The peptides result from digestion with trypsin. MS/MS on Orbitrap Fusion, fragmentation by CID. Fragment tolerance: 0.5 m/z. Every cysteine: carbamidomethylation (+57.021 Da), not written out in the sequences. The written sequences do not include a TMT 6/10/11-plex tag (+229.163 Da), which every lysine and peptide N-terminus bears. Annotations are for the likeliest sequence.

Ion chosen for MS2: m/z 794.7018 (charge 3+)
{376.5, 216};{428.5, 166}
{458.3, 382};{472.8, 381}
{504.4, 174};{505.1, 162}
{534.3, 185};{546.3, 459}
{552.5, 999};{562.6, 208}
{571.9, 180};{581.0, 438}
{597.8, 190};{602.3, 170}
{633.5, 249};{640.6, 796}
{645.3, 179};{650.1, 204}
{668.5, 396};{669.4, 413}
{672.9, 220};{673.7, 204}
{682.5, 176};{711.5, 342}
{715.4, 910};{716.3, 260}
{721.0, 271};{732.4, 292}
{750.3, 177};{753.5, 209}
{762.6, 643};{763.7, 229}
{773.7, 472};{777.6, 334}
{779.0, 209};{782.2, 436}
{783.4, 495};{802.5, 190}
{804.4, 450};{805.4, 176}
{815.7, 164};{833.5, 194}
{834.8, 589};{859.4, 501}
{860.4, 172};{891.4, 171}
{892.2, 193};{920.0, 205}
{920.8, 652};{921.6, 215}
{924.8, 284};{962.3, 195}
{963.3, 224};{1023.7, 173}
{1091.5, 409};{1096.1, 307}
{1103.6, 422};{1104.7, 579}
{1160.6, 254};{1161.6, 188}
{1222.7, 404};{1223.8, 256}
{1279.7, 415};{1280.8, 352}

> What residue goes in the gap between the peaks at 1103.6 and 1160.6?
For a gap of 57.0, the match is glycine (G), with residue mass 57.0.

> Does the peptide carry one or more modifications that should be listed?
No, there is none to report.

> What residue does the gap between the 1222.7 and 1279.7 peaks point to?
Gap: 57.0 | Match: glycine (G) | Residue mass: 57.0

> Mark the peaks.
458.3 -> y3+, 715.4 -> y5+, 802.5 -> y6+, 859.4 -> y7+, 1103.6 -> y9+, 552.5 -> y9++, 1160.6 -> y10+, 581.0 -> y10++, 602.3 -> b4+, 804.4 -> b6+, 1091.5 -> b9+, 1222.7 -> b10+, 1279.7 -> b11+, 640.6 -> b11++, 762.6 -> b13++, 834.8 -> b15++, 963.3 -> b17++, 1104.7 -> b19++, 571.9 -> y10-H2O++, 753.5 -> b13-H2O++, 716.3 -> y5+ 13C, 805.4 -> b6+ 13C, 860.4 -> y7+ 13C, 1161.6 -> y10+ 13C, 1223.8 -> b10+ 13C, 1280.8 -> b11+ 13C

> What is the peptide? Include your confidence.
DSLGAMSAEMGPFGSPCPWR 99%

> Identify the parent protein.
Uncharacterized protein (PAPYR_1509, A0ABQ8UYK7), residues 449 to 468.

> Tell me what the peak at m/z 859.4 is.
At m/z 859.4 the ion is y7+, which denotes the last 7 residues (GSPCPWR), charge 1+.

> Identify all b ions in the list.
b4, b6, b9, b10, b11, b13, b15, b17 and b19.

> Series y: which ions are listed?
y3, y5, y6, y7, y9 and y10.